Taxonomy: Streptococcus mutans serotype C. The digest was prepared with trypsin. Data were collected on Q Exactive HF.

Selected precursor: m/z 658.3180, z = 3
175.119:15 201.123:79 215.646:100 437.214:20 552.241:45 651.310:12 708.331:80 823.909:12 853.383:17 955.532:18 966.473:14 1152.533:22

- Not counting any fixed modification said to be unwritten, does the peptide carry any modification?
  Nope.

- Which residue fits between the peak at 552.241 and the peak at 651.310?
  That is a gap of 99.069, so it matches valine (V) (residue mass 99.068).

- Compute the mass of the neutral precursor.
  (m/z − 1.00728) × 3 = 1971.932 Da.

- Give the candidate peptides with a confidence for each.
  DLDSVHWLADIGVDFDR
Estimated confidence: 99%

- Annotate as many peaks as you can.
  y1 175.12; a2 201.12; y3 437.21; y4 552.24; y5 651.31; y6 708.33; b7 853.38; b8 966.47; b10 1152.53